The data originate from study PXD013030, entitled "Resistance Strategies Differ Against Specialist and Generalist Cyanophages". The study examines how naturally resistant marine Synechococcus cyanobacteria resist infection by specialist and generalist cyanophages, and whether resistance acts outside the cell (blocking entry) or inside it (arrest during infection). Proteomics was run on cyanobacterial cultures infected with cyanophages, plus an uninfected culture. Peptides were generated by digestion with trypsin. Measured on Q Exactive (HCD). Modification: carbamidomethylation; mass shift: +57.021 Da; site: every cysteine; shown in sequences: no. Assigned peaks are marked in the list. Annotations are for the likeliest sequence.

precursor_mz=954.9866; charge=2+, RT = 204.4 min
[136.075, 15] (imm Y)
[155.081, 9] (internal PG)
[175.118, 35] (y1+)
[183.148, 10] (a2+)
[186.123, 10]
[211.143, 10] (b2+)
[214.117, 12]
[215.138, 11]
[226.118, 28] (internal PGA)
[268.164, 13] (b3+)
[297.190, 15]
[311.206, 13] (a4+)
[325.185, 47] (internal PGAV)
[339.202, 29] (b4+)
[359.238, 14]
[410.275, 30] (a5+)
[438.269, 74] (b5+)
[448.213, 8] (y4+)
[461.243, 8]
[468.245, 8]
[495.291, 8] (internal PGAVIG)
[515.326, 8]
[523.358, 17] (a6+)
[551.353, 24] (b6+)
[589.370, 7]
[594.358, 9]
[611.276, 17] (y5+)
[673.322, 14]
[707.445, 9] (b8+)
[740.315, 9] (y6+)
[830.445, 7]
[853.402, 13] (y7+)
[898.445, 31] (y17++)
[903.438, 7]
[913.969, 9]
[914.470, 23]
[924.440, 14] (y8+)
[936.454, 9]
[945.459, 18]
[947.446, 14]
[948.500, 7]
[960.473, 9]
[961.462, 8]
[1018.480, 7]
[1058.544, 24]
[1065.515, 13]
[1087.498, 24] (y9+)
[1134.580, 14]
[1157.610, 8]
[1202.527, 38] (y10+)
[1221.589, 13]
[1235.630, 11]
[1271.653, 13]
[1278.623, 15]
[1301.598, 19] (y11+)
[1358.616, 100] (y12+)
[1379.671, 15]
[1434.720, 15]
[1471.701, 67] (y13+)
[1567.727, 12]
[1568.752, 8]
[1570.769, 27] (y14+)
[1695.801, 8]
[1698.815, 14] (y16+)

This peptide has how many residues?
Peptide length = 18 residues.

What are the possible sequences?
LPGAVIGVDYALEYGTDR
Assignment confidence: 0.99

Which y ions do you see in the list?
y1, y4, y5, y6, y7, y8, y9, y10, y11, y12, y13, y14, y16 and y17.

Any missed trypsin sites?
It has none.

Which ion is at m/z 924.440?
Ion: y8+. m/z: 924.440. Corresponds to the last 8 residues (ALEYGTDR), charge 1+.

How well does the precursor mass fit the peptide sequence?
The computed m/z is 954.9887; the error is therefore -2.2 ppm.